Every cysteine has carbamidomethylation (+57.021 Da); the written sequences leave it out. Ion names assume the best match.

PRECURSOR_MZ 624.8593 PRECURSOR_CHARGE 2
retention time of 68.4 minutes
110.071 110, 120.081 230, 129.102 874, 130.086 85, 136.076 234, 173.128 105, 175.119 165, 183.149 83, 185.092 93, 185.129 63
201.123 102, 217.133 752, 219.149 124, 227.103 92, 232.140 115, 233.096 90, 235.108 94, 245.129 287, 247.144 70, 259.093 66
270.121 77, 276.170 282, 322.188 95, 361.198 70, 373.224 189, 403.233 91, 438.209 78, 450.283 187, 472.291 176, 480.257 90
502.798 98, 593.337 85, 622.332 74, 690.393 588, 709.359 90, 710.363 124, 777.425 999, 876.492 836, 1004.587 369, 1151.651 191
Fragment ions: {"120.081": "Imm-F", "175.119": "y1", "185.092": "internal-SP", "217.133": "a2", "232.140": "y2", "245.129": "b2", "276.170": "internal-FK", "361.198": "y3-H2O", "373.224": "b3", "472.291": "b4", "480.257": "y4", "502.798": "y9++", "593.337": "y5", "690.393": "y6", "777.425": "y7", "876.492": "y8", "1004.587": "y9", "1151.651": "y10"}
Sequence: PFKVSPLTFGR [secure]
Modifications: none
Formula: C60H93N15O14
Backbone bonds with an ion: 9 of 10
Protein match: Caveolae-associated protein 2 (CAVIN2, O95810)
Position in protein: 289-299
Protein's organism: Homo sapiens

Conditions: The sample was obtained from Homo sapiens. Sample details: clinical group: histologically normal; time: adult; material: gallbladder; extract: basic reversed-phase peptide fractionation; method: basic reversed-phase fractionation, LTQ Orbitrap Elite; fraction: 03. The fragmentation method was HCD.